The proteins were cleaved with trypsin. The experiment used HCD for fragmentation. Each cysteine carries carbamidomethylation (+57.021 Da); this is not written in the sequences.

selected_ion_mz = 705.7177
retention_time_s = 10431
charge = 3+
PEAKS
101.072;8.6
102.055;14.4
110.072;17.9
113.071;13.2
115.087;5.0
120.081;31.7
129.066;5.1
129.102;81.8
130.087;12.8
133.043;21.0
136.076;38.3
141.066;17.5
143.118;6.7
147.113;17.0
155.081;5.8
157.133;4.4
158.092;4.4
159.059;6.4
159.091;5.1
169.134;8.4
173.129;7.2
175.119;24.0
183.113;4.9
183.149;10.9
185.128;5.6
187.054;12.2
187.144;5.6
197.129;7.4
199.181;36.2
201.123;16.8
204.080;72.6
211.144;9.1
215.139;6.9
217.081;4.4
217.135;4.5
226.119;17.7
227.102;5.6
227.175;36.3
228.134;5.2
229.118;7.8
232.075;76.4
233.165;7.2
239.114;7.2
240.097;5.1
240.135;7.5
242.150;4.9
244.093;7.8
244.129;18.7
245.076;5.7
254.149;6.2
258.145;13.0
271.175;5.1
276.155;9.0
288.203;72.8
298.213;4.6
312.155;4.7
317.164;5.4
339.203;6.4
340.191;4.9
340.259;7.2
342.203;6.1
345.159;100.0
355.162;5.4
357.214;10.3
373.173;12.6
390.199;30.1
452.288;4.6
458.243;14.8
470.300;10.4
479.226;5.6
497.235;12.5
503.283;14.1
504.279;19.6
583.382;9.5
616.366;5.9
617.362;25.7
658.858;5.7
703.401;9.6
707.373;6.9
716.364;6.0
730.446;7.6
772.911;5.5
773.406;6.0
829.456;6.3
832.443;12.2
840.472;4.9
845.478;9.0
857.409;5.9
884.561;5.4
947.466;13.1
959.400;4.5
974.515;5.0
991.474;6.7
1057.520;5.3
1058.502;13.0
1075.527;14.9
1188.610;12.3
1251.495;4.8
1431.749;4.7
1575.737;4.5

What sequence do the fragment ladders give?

Precursor: m/z 705.7177; charge: 3+; neutral mass: 2114.131 Da.

y series, read from the C-terminus, beginning at water plus a proton (19.018):
y1 147.113: +128.095 = K
y2 276.155: +129.042 = E
y3 390.199: +114.044 = N
y4 503.283: +113.084 = L/I
y5 616.366: +113.083 = L/I
y6 703.401: +87.035 = S
y7 832.443: +129.042 = E
y8 947.466: +115.023 = D
y9 1075.527: +128.061 = Q
y10 1188.610: +113.083 = L/I
Gap from the last y ion to MH+: 926.53 = a gap, left open

b series, read from the N-terminus, starting from a proton (1.007):
b2 232.075: +231.068 = a gap (could be A + C(+57.02), in either order)
b3 345.159: +113.084 = L/I
b4 458.243: +113.084 = L/I

b 458.243 plus y 1188.610 differs from the neutral mass plus two protons by 469.29 = a gap, left open

These singly charged ions give only part of the sequence: <231.068>LL<469.29>LQDESLLNEK. Leu and Ile weigh the same, so both are written L.

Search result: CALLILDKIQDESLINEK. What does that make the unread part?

231.068 = C[Carbamidomethyl]A (calculated 231.068)
469.29 = ILDK (calculated 469.290)
The whole peptide comes to 2114.129 Da, against 2114.131 measured.

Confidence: secure, 99%
Explained peaks:
147.113,y1 +K
276.155,y2 +E
390.199,y3 +N
503.283,y4 +I
616.366,y5 +L
703.401,y6 +S
832.443,y7 +E
947.466,y8 +D
1075.527,y9 +Q
1188.610,y10 +I
658.858,y11^2+ +K
716.364,y12^2+ +D
772.911,y13^2+ +L
829.456,y14^2+ +I
232.075,b2 +CA
345.159,b3 +L
458.243,b4 +L
129.102,y1-18
130.087,y1-17
258.145,y2-18
373.173,y3-17
1057.520,y9-18
1058.502,y9-17
133.043,a1
204.080,a2
317.164,a3
298.213,internal ALL
340.259,internal LLI
342.203,internal ILD
357.214,internal LDK
470.300,internal ILDK
101.072,imm(Q)
102.055,imm(E)
773.406,y13^2+ isotope